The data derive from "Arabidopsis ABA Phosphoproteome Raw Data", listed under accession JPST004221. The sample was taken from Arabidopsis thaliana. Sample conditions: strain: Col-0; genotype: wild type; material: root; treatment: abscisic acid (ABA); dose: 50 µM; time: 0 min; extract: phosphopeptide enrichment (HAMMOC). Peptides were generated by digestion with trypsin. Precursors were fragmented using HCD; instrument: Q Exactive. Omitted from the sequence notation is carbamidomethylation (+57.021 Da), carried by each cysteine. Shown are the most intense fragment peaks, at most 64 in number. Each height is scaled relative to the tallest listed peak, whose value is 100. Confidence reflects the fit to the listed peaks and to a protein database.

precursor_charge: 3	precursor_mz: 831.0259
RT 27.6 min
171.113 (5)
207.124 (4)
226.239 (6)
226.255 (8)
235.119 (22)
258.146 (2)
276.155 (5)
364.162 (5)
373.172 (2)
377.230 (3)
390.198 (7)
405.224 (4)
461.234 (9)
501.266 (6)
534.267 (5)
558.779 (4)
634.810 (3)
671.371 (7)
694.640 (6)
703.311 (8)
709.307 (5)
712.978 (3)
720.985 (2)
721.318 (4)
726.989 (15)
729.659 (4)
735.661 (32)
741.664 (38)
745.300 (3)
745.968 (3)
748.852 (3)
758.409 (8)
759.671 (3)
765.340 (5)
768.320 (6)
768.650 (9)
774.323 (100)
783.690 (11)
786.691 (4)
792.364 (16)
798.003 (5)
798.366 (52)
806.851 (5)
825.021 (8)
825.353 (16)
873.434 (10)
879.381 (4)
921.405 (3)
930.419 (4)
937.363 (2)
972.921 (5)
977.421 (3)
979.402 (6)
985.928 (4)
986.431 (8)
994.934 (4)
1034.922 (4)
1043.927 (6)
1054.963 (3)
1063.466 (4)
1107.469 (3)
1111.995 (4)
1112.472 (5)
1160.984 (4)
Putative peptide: VAPHETEDNNTS(+79.97)DKDSPIANEK, more likely than not / VAPHETEDNNT(+79.97)SDKDSPIANEK, less likely
Precursor neutral mass: 2490.056 Da
Matched peaks under the best match:
m/z 276.155: y2
m/z 390.198: y3
m/z 461.234: y4
m/z 671.371: y6
m/z 758.409: y7
m/z 873.434: y8
m/z 501.266: y9++
m/z 558.779: y10++
m/z 806.851: y14++
m/z 979.402: y17++
m/z 1043.927: y18++
m/z 1160.984: y20++
m/z 774.323: y20+++
m/z 798.003: y21+++
m/z 171.113: b2
m/z 405.224: b4
m/z 534.267: b5
m/z 879.381: b8
m/z 1107.469: b10
m/z 258.146: y2-H2O
m/z 373.172: y3-NH3
m/z 930.419: y17-H3PO4++
m/z 994.934: y18-H3PO4++
m/z 1034.922: y18-H2O++
m/z 1063.466: y19-H3PO4++
m/z 1111.995: y20-H3PO4++
m/z 377.230: a4
m/z 798.366: precursor-H3PO4+++
m/z 825.021: precursor-H2O+++
m/z 825.353: precursor-NH3+++
m/z 364.162: PHE internal